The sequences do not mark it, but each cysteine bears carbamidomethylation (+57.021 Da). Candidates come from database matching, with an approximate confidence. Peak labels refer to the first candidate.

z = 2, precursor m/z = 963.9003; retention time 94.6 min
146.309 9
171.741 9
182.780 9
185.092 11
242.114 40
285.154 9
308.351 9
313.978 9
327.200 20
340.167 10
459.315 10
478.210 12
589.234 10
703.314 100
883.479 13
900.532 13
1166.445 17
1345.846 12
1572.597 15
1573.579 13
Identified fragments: 478.210 = y4 | 703.314 = y6 +PQ | 1166.445 = y10 | 1572.597 = y13 +NYE | 185.092 = b2 +SP | 242.114 = b3 +G | 589.234 = y5-17 | 285.154 = internal-GIN
Best candidate: SPGINYETCSDPQGCNK
ID confidence: 0.90
PTMs: only the fixed ones
Elemental formula: C77H119N23O31S2
Calculated mass: 1925.7884 Da
Bond coverage: 6 of 16
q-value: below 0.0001
Protein match: Uncharacterized protein (TRIADDRAFT_19184, B3RIY1)
Protein positions: 144-160
Precursor neutral mass: 1925.786 Da
Stretches of unproven order: S1-P2, N5-E7, T8-D11, P12-Q13, G14-K17

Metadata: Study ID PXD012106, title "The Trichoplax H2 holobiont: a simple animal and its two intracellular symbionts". Species sampled: Trichoplax sp. H2. Conditions of this sample: material: whole animals. Cleavage enzyme: trypsin. The peptide ions were fragmented by HCD; the mass spectrometer was Q Exactive.